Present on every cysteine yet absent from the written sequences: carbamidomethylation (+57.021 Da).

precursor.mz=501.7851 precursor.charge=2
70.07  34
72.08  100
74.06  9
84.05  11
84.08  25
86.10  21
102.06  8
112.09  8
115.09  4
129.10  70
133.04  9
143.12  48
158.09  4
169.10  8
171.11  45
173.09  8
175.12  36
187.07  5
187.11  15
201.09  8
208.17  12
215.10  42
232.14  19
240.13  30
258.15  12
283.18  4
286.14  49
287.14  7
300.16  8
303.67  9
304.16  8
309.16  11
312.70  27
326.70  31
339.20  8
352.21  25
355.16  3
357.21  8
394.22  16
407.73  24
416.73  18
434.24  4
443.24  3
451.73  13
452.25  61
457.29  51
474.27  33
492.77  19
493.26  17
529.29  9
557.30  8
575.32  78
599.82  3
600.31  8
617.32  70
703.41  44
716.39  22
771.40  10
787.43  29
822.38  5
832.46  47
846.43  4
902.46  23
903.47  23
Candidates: {"VAEKTGLER": "99%"}
Modified residues: none; Molecular formula: C42H75N13O15; Calculated monoisotopic mass: 1001.5506 Da; Precursor mass error: +5.1 ppm; Cleavages seen: 7 of 8; Observed mass: 1001.556 Da
Peak assignments: 72.08 (imm(V)) | 74.06 (imm(T)) | 84.05 (imm(E-H2O)) | 84.08 (imm(K-NH3)) | 86.10 (imm(L/I)) | 102.06 (imm(E)) | 112.09 (imm(R-NH3)) | 143.12 (a2) | 158.09 (y1-NH3) | 171.11 (b2) | 173.09 (internal-AE-CO) | 175.12 (y1) | 201.09 (internal-AE) | 240.13 (internal-EK-H2O) | 258.15 (internal-EK) | 287.14 (y2-NH3) | 300.16 (b3) | 304.16 (y2) | 352.21 (y6(2+)) | 407.73 (y7-H2O(2+)) | 416.73 (y7(2+)) | 443.24 (y8-H2O(2+)) | 452.25 (y8(2+)) | 474.27 (y4) | 492.77 (precursor-H2O(2+)) | 557.30 (y5-H2O) | 575.32 (y5) | 703.41 (y6) | 832.46 (y7)

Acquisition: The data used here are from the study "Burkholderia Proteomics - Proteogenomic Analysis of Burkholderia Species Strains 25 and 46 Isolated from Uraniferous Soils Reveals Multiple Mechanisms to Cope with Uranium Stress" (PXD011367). The sample material stems from Burkholderia sp. H5.7(2011). The sample: strain: SRS-46; genome: SAMN08567954; material: cells; treatment: uranyl nitrate; dose: 1000 µM uranium; time: 1 day; medium: 4 M medium with 0.04% yeast extract. Digestion protease: trypsin. MS used: Q Exactive.